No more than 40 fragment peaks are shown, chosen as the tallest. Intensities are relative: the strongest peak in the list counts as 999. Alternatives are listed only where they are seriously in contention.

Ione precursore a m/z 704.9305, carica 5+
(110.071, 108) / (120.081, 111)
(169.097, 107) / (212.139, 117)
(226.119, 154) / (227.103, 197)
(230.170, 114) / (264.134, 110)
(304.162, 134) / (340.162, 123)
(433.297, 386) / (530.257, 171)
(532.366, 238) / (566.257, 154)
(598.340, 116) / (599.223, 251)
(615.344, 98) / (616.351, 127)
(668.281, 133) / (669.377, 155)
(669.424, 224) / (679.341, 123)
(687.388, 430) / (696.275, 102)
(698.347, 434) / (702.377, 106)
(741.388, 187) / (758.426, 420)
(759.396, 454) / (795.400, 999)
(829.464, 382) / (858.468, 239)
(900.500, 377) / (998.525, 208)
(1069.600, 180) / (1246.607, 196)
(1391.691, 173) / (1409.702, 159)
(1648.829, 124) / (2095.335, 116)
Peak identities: 304.16 y2 +ER; 530.26 y4 +PE; 698.35 y6 +PA; 795.40 y7 +P; 1246.61 y11; 616.35 b4; 687.39 b5 +A; 758.43 b6 +A; 829.46 b7 +A; 900.50 b8 +A; 598.34 b4-H2O; 669.38 b5-H2O; 169.10 int AP; 226.12 int PQ; 227.10 int PE; 340.16 int PQGG; 566.26 int PQGGPE; 230.17 whole tag
Proposed sequence: (tmt)-VAESAAAAPQGGPELPPS(ph)PAS(ph)PPEQPPAPEER, 90%
Modifications: a TMT 6/10/11-plex tag on the N-terminus, phosphorylation on S18 and phosphorylation on S21
Error: -0.1 ppm
Cleavages seen: 10 of 31
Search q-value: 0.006
Protein match: PWWP domain-containing protein 2A (PWWP2A, Q96N64)
Position in protein: 99-130
Organism: Homo sapiens
Observed mass: 3519.616 Da

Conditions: Sample from Homo sapiens. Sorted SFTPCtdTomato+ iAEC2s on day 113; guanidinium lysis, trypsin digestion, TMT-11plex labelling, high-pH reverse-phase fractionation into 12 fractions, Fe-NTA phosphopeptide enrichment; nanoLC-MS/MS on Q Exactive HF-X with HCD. Sample details: strain: SPC2 induced pluripotent stem cell line; material: iPSC-derived alveolar epithelial type 2 cells; time: day 113 of differentiation; medium: CK+DCI medium, 3D Matrigel alveolospheres. Peptides were generated by digestion with trypsin. The measurements were made on Q Exactive HF-X. These are deconvoluted peaks, so an ion of higher charge, the precursor included, can appear at its 1+ m/z.